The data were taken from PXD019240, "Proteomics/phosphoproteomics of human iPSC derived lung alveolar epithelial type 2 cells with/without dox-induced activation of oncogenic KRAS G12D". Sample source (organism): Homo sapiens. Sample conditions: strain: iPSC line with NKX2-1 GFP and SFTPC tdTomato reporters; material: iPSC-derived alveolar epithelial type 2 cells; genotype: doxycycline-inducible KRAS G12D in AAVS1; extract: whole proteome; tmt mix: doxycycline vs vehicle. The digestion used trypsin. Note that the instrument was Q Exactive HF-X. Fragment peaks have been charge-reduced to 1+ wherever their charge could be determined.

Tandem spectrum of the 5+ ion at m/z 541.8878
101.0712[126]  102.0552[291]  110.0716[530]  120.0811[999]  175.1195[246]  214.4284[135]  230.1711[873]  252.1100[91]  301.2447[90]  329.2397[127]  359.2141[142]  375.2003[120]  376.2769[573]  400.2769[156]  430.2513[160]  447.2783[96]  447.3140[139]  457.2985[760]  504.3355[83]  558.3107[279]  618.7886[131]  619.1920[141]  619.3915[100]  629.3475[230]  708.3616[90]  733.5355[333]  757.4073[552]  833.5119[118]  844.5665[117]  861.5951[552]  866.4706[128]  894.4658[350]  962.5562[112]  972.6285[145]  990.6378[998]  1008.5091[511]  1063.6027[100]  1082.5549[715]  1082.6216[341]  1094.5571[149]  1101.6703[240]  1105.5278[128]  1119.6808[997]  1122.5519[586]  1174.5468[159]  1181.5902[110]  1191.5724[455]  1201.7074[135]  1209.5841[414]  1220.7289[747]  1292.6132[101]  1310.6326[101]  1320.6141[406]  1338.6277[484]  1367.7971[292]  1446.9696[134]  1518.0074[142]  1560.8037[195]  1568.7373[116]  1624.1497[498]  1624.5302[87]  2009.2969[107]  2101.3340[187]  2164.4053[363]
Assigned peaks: y1 +K(tmt) 376.2769, y2 +K(tmt) 733.5355, y3 +Q 861.5951, y4 +E 990.6378, y5 +E 1119.6808, y6 +T 1220.7289, y7 +F 1367.7971, b1 +(tmt)-E 359.2141, b2 +A 430.2513, b3 +Q 558.3107, b4 +A 629.3475, b5 +Q 757.4073, b6 +H 894.4658, b7 +N 1008.5091, b8 +N 1122.5519, b9 +S 1209.5841, b10 +E 1338.6277, y3-17 844.5665, y4-18 972.6285, y5-18 1101.6703, b8-17 1105.5278, b9-18 1191.5724, b10-18 1320.6141, b12-18 1568.7373, a6 866.4706, a8 1094.5571, a9 1181.5902, a10 1310.6326, internal HN 252.1100, immonium Q 101.0712, immonium E 102.0552, immonium H 110.0716, immonium F 120.0811, cleaved tag 230.1711
Plausible peptides:
- (tmt)-EAQAQHNNSEFTEEQK(tmt)K(tmt) [0.99]
Precursor error: +0.0 ppm
Matched intensity: 69%
Bond coverage: 16 of 16
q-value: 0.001
Stretches of unproven order: none